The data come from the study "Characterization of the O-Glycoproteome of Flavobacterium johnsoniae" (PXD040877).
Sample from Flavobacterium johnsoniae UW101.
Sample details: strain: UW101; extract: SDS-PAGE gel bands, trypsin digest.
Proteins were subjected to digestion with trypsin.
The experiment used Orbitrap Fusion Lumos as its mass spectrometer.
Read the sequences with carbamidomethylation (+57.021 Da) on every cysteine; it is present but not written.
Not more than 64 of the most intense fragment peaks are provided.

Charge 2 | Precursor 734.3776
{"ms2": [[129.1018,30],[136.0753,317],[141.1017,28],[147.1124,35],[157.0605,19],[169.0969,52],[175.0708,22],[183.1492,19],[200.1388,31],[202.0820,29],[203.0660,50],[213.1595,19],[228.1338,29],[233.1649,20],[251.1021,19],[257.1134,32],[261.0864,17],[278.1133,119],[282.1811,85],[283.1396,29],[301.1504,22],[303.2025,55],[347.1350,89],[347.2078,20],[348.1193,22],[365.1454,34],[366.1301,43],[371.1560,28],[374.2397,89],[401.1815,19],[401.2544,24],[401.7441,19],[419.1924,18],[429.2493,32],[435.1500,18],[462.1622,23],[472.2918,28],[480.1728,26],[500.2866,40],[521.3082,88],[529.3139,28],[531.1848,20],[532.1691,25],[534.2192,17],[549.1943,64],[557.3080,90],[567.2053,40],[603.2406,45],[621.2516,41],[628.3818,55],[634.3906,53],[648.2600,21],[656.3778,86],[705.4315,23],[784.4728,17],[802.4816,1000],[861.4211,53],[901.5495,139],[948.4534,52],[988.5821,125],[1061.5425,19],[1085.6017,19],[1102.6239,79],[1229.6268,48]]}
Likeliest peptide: SDYNSVPALFAGVK, very high, 99%
Modifications: none
Mass error: +0.1 ppm
Intensity explained: 79%
Termini: one end was not made by the enzyme
Order not shown by the fragments: S1-D2, G12-V13
Matched peaks:
802.48 y8
136.08 Imm-Y
901.55 y9
988.58 y10
278.11 internal YN
557.31 internal PALFAG
347.14 internal YNS-H2O
374.24 y4
521.31 y5
282.18 internal PAL
1102.62 y11
549.19 b5-H2O
303.20 y3
634.39 y6
169.10 internal PA
203.07 b2
366.13 b3
567.21 b5
500.29 internal PALFA
147.11 y1
365.15 internal YNS
429.25 internal PALF
129.10 y1-H2O
228.13 internal AGV
202.08 internal NS
283.14 internal NSV-H2O
141.10 internal PA-CO
480.17 b4
462.16 b4-H2O
705.43 y7
175.07 a2
348.12 b3-H2O
301.15 internal NSV
648.26 b6-H2O
401.74 y8^2
1085.60 y11-NH3